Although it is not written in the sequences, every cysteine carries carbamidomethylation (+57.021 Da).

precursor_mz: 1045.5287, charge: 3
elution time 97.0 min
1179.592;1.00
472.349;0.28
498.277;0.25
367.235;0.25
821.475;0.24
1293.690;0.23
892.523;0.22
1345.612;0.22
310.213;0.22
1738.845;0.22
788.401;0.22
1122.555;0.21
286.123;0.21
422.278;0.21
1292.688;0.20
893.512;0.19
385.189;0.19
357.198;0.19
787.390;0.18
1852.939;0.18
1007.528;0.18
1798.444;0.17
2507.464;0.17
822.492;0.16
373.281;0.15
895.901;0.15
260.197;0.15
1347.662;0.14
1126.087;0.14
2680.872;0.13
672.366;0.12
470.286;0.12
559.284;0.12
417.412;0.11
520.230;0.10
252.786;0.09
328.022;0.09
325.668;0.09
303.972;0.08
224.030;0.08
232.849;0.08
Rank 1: GMPVLPALNYLDLSDNELGDDASFDVLIK
ID confidence: probable, 90%
Modified residues: none; Molecular formula: C140H220N32O47S; Precursor mass error: +3.6 ppm; Share of listed intensity explained: 52%
Identified fragments:
1179.59 → y11
472.35 → y4
498.28 → b5
821.48 → y7
1293.69 → y12+i
892.52 → y8
310.21 → internal-PVL
1122.56 → y10
286.12 → b3
1292.69 → y12
385.19 → b4
357.20 → a4
1007.53 → y9
373.28 → y3
260.20 → y2
559.28 → internal-PALNY

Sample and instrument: Cleaved with trypsin. The spectra were recorded with HCD fragmentation.